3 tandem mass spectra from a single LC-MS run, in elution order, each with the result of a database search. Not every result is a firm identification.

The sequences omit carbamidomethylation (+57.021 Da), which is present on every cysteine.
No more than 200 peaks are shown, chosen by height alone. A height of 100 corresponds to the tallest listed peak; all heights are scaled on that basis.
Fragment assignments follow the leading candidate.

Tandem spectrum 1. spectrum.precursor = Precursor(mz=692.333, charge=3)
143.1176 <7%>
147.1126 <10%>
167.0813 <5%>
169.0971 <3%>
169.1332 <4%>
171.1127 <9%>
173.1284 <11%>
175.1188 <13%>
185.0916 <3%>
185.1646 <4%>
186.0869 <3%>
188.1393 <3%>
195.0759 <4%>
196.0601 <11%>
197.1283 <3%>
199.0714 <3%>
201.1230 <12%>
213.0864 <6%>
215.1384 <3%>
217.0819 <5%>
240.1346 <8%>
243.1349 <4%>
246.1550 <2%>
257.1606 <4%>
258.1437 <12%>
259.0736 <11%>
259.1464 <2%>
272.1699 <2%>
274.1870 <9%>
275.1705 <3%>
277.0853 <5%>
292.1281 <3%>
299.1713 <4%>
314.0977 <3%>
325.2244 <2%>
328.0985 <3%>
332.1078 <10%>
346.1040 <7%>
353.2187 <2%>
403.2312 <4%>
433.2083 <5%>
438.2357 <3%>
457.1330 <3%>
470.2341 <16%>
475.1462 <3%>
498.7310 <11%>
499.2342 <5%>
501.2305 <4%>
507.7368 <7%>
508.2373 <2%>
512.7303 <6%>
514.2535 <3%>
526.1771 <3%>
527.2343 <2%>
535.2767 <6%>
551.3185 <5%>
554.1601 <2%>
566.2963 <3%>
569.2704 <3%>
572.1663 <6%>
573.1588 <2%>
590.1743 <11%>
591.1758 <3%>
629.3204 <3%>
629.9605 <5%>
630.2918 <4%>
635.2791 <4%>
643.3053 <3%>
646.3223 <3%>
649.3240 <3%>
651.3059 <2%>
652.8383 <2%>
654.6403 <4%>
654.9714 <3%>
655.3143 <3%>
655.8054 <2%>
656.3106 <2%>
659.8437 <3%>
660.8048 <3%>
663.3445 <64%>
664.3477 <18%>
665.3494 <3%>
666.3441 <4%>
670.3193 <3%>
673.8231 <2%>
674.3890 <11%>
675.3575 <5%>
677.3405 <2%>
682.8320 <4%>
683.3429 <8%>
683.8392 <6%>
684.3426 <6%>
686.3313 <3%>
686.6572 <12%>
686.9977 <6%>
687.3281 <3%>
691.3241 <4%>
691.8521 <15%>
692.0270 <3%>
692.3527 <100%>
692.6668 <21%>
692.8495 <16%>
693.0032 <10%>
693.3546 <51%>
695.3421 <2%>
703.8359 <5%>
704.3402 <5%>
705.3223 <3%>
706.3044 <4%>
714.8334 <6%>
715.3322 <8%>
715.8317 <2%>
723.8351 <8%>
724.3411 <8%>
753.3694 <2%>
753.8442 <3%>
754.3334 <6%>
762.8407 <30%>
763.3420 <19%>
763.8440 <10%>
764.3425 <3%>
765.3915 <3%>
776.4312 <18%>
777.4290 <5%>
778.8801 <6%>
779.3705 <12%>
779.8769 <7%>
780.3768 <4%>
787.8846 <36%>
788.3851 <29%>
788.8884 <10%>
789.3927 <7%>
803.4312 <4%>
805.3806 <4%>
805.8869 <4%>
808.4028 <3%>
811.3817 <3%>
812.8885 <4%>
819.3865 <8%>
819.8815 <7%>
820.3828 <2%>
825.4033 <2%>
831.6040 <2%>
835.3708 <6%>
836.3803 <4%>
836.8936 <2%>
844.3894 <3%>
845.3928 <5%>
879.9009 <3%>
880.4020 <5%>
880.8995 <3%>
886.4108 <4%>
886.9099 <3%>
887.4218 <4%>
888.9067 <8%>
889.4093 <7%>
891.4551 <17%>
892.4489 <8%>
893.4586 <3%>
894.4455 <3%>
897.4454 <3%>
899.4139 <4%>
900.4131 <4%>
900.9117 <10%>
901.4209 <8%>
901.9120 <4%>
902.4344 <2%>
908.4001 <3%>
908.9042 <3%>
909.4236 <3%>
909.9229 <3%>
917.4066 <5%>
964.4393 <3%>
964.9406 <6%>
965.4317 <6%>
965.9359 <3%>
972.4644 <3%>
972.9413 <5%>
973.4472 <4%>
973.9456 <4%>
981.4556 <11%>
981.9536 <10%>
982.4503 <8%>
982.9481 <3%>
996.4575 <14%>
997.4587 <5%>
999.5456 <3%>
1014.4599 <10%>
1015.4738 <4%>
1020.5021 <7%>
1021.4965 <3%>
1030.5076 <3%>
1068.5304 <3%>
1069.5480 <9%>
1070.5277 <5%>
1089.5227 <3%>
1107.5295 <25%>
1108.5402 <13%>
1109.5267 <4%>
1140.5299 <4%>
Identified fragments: none made
Proposed sequence: unknown

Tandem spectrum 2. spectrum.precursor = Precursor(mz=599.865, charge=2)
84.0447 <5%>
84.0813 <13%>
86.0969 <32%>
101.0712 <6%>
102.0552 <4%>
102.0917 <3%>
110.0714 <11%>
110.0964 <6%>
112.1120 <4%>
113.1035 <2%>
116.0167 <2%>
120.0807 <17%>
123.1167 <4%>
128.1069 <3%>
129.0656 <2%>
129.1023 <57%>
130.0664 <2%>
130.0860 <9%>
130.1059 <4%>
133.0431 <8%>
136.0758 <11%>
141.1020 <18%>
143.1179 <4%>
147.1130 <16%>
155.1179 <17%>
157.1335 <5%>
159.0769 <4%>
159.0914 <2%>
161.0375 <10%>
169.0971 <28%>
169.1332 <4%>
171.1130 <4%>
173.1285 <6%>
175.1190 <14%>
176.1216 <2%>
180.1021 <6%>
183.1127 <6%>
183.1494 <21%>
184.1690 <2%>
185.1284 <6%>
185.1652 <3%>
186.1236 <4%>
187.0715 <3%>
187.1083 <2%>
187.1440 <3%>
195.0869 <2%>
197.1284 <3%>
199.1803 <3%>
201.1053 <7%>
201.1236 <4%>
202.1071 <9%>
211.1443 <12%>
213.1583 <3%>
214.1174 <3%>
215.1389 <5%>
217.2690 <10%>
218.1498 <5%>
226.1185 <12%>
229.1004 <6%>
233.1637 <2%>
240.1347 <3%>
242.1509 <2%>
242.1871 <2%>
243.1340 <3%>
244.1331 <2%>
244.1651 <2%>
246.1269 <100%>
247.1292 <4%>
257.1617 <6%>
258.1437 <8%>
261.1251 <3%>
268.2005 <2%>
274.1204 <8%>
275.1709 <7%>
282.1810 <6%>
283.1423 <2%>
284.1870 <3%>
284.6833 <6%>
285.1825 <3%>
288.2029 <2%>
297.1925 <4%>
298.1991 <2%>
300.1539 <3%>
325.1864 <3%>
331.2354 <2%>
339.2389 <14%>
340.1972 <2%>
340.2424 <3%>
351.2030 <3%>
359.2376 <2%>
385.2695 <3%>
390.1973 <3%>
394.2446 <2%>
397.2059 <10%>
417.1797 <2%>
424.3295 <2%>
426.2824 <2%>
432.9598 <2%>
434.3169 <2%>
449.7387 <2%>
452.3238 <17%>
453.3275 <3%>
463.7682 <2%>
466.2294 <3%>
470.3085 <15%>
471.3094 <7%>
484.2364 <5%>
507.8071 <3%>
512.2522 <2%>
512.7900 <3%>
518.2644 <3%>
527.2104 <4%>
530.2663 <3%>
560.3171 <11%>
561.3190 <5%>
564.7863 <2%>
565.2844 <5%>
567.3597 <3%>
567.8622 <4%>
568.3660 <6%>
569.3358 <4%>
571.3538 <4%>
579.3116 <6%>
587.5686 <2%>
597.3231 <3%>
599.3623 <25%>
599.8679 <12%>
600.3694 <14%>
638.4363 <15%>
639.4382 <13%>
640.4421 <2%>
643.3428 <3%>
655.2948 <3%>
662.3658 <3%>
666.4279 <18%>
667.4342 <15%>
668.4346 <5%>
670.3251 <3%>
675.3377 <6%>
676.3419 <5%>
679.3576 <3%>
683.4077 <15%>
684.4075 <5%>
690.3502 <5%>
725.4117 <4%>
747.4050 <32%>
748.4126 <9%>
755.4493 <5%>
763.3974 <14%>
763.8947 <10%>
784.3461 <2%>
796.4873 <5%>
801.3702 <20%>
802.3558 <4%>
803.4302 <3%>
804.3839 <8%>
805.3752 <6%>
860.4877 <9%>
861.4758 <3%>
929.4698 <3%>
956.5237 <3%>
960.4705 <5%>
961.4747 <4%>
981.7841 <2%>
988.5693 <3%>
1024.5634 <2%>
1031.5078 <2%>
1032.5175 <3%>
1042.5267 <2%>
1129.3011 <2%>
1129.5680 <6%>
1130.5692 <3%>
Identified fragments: 84.08 [imm(K-NH3)] | 86.10 [imm(L/I)] | 129.10 [y1-H2O] | 130.09 [y1-NH3] | 130.11 [y1-H2O M+1] | 147.11 [y1] | 183.15 [a2] | 201.12 [y2-NH3] | 211.14 [b2] | 218.15 [y2] | 331.24 [y3] | 339.24 [b3] | 340.24 [b3 M+1] | 424.33 [a4] | 434.32 [b4-H2O] | 452.32 [b4] | 453.33 [b4 M+1] | 567.86 [prec-CH4SO++] | 579.31 [y5] | 599.87 [prec++] | 600.37 [prec++ M+1] | 683.41 [y7-CH4SO] | 684.41 [y7-CH4SO M+1] | 747.41 [y7] | 748.41 [y7 M+1] | 796.49 [y8-CH4SO] | 860.49 [y8]
Proposed sequence: [+26.0157]-ALKIPAM[+15.9949]TIAK
Certainty: 80%
Other possibilities: n/a

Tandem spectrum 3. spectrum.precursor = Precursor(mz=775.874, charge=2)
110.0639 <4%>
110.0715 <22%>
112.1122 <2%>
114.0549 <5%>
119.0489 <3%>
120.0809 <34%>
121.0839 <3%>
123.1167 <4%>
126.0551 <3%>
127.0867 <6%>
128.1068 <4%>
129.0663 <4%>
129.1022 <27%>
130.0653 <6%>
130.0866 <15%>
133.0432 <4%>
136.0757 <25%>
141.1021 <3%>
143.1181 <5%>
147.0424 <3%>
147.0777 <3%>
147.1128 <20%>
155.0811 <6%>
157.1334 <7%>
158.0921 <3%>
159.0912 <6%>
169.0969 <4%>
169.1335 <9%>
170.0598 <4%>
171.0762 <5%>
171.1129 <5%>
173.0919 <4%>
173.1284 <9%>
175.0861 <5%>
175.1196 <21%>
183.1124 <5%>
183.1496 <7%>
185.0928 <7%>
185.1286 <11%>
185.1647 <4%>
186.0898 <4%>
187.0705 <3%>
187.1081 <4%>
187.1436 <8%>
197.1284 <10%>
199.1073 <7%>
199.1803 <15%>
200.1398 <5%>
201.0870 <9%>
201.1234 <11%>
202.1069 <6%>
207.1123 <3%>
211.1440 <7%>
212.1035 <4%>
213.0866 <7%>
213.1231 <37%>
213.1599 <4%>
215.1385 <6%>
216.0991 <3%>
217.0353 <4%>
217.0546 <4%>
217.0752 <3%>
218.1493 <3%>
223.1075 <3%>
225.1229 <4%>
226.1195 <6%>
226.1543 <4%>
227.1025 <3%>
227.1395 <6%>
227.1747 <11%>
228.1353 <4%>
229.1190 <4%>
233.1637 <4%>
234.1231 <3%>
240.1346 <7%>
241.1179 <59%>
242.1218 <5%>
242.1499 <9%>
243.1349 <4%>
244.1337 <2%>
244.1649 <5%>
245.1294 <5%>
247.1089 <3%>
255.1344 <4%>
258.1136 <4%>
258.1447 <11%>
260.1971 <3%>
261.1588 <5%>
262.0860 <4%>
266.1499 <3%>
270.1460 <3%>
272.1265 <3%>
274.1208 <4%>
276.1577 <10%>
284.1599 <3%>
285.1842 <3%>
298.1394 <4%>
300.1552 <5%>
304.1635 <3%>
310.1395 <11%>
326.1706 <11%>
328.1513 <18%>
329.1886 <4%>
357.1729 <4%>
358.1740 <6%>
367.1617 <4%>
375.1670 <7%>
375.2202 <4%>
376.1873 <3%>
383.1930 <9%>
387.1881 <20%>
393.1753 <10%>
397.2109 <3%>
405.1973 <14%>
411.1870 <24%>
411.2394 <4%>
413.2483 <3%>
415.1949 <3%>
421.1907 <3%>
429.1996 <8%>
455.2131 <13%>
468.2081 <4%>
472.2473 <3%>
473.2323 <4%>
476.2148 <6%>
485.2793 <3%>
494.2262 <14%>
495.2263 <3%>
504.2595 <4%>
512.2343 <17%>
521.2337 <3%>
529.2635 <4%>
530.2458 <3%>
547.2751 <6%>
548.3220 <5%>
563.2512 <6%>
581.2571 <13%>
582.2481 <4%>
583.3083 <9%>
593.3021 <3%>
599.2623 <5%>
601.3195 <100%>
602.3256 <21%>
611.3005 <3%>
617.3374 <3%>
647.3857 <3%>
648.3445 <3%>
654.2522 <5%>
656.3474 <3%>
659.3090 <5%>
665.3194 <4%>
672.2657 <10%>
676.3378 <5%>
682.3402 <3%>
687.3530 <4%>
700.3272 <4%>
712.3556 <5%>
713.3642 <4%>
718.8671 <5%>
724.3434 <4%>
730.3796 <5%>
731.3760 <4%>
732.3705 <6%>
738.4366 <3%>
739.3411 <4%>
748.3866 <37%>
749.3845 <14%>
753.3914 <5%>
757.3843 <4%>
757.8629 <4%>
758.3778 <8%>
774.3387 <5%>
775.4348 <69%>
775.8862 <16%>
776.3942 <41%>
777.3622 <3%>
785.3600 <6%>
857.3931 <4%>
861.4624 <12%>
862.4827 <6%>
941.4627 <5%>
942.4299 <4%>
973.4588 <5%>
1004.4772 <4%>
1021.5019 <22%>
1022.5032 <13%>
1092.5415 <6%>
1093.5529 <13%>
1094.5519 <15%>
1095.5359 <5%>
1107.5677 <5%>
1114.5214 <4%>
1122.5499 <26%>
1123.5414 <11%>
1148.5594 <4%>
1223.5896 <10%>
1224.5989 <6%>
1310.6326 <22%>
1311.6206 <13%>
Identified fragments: 120.08 [imm(F)] | 121.08 [imm(F) M+1] | 129.10 [y1-H2O] | 130.09 [y1-NH3] | 133.04 [imm(C(cam))] | 147.11 [y1] | 169.13 [PV-CO internal] | 197.13 [PV internal] | 201.12 [VE-CO internal] | 213.12 [a2] | 223.11 [b2-H2O] | 229.12 [VE internal] | 233.16 [LF-CO internal] | 241.12 [b2] | 242.12 [b2 M+1] | 245.13 [FP internal] | 258.14 [y2-H2O] | 261.16 [LF internal] | 262.09 [TC internal] | 274.12 [CL internal] | 276.16 [y2] | 300.16 [a3] | 310.14 [b3-H2O] | 326.17 [PVE internal] | 328.15 [b3] | 375.17 [TCL internal] | 387.19 [y3-H2O] | 405.20 [y3] | 411.19 [b4-H2O] | 421.19 [CLF internal] | 429.20 [b4] | 455.21 [PVEE internal] | 476.21 [TTCL internal] | 512.23 [b5-H2O] | 530.25 [b5] | 583.31 [y5-H2O] | 601.32 [y5] | 602.33 [y5 M+1] | 672.27 [b6-H2O] | 730.38 [y6-H2O] | 748.39 [y6] | 749.38 [y6 M+1] | 861.46 [y7] | 1004.48 [y8-NH3] | 1021.50 [y8] | 1022.50 [y8 M+1] | 1122.55 [y9] | 1223.59 [y10] | 1224.60 [y10 M+1] | 1310.63 [y11]
Proposed sequence: [+26.0157]-VDSTTCLFPVEEK
Certainty: 85%
Other possibilities: n/a
Source protein: Glutamine--fructose-6-phosphate aminotransferase [isomerizing] 1 (Gfpt1, P47856)
Location: 257-269

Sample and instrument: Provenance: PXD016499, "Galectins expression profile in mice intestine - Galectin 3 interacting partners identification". Sample species: Mus musculus. Experimental condition: strain: C57BL/6; material: jejunum enterocytes. Proteolytic enzyme: trypsin. Fragmentation was done with HCD.